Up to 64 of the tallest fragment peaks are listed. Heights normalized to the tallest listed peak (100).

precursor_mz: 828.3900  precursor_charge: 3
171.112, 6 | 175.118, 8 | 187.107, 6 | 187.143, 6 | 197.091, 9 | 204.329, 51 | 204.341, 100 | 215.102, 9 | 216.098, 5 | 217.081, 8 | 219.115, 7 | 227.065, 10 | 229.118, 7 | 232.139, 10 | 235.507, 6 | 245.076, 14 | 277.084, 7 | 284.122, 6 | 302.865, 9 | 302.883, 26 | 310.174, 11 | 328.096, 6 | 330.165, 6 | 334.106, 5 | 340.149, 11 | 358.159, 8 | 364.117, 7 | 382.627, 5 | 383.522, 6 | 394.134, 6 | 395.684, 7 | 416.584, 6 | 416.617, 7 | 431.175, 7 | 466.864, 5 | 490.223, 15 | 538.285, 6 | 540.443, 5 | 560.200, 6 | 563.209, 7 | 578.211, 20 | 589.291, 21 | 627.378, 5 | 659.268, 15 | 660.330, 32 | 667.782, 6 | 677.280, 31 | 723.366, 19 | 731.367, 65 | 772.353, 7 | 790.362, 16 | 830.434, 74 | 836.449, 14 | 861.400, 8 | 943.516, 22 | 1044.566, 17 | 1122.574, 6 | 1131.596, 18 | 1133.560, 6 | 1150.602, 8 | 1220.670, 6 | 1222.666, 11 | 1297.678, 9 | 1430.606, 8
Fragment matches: 175.118 y1 +R, 232.139 y2 +G, 490.223 y4 +EE, 589.291 y5 +V, 660.330 y6 +A, 731.367 y7 +A, 830.434 y8 +V, 943.516 y9 +I, 1044.566 y10 +T, 1131.596 y11 +S, 215.102 b2 +(+42.01)-TA, 431.175 b4 +SE, 578.211 b5 +M(+15.99), 677.280 b6 +V, 790.362 b7 +L, 861.400 b8 +A, 197.091 b2-18, 284.122 b3-18, 560.200 b5-18, 659.268 b6-18, 772.353 b7-18, 187.107 a2, 171.112 internal VA, 217.081 internal SE, 229.118 internal VE, 277.084 internal EM(+15.99), 340.149 internal VEE-18, 358.159 internal VEE, 364.117 internal SEM(+15.99)
Call: (+42.01)-TASEM(+15.99)VLADDNFSTIVAAVEEGR
Confidence: 0.85
PTMs: acetylation on the N-terminus and oxidation on M5; Chemical formula: C104H167N27O41S; Calculated mass: 2482.1533 Da; Mass error: -2.1 ppm; Matched intensity: 53%; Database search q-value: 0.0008; Measured neutral mass: 2482.148 Da; Stretches of unproven order: T1-A2, S3-E4, D9-F12

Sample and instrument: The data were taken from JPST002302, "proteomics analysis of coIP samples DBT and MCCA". Sample source (organism): Mus musculus. The sample: genotype: wild type; treatment: anti-MCCA antibody pull-down. Cleaved with trypsin. The mass spectrometer used was Q Exactive, with HCD as the fragmentation method.